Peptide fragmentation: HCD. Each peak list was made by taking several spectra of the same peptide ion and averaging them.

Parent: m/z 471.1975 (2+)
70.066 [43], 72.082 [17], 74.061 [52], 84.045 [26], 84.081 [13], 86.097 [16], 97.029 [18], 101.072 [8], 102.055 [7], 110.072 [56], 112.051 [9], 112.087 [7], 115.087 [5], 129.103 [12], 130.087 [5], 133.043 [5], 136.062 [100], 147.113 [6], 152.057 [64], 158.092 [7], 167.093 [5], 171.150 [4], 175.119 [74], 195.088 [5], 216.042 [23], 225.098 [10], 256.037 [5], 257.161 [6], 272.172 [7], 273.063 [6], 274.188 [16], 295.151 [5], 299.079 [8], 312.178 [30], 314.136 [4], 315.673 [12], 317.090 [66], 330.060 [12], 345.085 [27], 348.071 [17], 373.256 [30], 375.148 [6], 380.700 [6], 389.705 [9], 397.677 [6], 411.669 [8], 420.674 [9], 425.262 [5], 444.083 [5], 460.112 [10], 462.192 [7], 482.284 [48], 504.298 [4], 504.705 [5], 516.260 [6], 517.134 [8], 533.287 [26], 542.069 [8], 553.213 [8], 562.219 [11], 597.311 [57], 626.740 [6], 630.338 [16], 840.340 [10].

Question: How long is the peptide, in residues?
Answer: Residues: 7.

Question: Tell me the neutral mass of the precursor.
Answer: (m/z − 1.00728) × 2 = 940.380 Da.

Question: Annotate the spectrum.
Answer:
y1 +R 175.119
y2 +H 312.178
y3 +I 425.262
y4 +G 482.284
y5 +D 597.311
y6 +Y[+79.9663] 840.340
y6²⁺ 420.674
b2 +TY[+79.9663] 345.085
b3 +D 460.112
b4 +G 517.134
y1-NH3 158.092
y2-NH3 295.151
y6-H2O²⁺ 411.669
a1 74.061
a2 317.090
parent-H2O²⁺ 462.192
Imm-L/I 86.097
Imm-H 110.072
Imm-R-NH3 112.087
Imm-Y(ph) 216.042

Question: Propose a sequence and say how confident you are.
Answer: TY[+79.9663]DGIHR
ID confidence: 99%